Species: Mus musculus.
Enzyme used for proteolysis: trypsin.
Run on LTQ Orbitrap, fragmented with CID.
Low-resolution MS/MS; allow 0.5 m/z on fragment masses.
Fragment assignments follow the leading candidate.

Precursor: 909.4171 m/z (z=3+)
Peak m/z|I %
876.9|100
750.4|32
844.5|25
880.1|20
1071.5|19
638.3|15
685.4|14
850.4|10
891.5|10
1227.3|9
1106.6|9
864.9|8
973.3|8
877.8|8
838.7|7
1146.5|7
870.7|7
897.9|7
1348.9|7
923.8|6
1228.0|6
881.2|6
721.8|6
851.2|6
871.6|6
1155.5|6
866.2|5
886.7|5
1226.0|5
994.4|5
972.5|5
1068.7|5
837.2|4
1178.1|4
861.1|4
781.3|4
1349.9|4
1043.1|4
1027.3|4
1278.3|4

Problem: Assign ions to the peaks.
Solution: 685.4 [y6]; 866.2 [y7]; 994.4 [y9]; 638.3 [y12²⁺]; 721.8 [y13²⁺]; 750.4 [y14²⁺]; 850.4 [y16²⁺]; 923.8 [y17²⁺]; 973.3 [y18²⁺]; 1071.5 [y20²⁺]; 1155.5 [y22²⁺]; 781.3 [b10]; 880.1 [b11]; 1027.3 [b12]; 1226.0 [b26²⁺]; 1106.6 [y22-H3PO4²⁺]; 972.5 [b22-H3PO4²⁺]; 1227.3 [b27-H3PO4²⁺ or b14]; 876.9 [precursor-H3PO4³⁺]; 881.2 [b11+i]

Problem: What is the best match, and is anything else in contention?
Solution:
1. GGGASSPAPVVFTVGS(ph)PPSGAT(ph)PPQSTR (prob. 0.85)
2. none of these (prob. 0.15)

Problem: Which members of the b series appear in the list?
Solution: b10, b11, b12 and b26.

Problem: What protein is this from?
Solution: Serine/threonine-protein kinase ULK1 (Ulk1, O70405), residues 742 to 769.

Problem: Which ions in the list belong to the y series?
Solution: y6, y7, y9, y12, y13, y14, y16, y17, y18, y20 and y22.